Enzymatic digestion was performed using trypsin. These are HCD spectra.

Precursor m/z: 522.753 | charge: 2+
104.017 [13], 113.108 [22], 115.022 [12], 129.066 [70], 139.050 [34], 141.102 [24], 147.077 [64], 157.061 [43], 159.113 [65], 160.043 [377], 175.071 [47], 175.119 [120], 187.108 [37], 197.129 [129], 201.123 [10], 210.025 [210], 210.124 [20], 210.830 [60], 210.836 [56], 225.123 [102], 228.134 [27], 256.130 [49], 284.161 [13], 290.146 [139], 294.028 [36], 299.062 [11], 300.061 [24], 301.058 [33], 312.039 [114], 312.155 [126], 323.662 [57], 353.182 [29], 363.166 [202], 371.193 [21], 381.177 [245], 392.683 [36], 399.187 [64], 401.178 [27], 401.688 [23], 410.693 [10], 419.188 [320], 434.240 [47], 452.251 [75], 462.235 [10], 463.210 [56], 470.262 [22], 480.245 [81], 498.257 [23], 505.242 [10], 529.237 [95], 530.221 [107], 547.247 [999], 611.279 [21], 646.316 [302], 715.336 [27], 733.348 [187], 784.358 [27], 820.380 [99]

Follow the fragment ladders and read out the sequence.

The precursor at m/z 522.753 with charge 2+ has a neutral mass of 1043.491 Da.

y series | from C-terminus | start H2O + H+ (19.018):
y1 175.119: +156.101 = R
y2 290.146: +115.027 = D
y3 419.188: +129.042 = E
y4 547.247: +128.059 = Q
y5 646.316: +99.069 = V
y6 733.348: +87.032 = S
y7 820.380: +87.032 = S
Step from the final y ion to the whole peptide (MH+): 224.12 = a stretch that the mass alone does not identify

Stepping through the b ions from the N-terminus, beginning from a proton (1.007):
b ion 225.123: +224.116 = a stretch that the mass alone does not identify
b ion 312.155: +87.032 = S
b ion 399.187: +87.032 = S
b ion 498.257: +99.070 = V

Putting the steps together: (224.116 Da)SSVQEDR. This is not a full sequence.

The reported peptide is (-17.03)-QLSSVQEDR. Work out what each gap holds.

Gap 224.116 -> (-17.03)-QL (224.116)
Its calculated mass is 1043.488 Da, and the precursor gives 1043.491.

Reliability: near certain, 99%
Marked peaks: y4 at 547.247, y3 at 419.188, y5 at 646.316, b4-18 at 381.177, y6 at 733.348, y2 at 290.146, a2 at 197.129, b3 at 312.155, y1 at 175.119, y4-17 at 530.221, b2 at 225.123, y7 at 820.380, y4-18 at 529.237, b5-18 at 480.245, int SV-28 at 159.113, int SS-28 at 147.077, b4 at 399.187, y5^2+ at 323.662, int SS at 175.071, int SS-18 at 157.061, int SV at 187.108, int VQ at 228.134, y6-18 at 715.336, y3-18 at 401.178, b5 at 498.257, y7-18^2+ at 401.688, a5 at 470.262, a4 at 371.193, a3 at 284.161, int LS at 201.123, y7^2+ at 410.693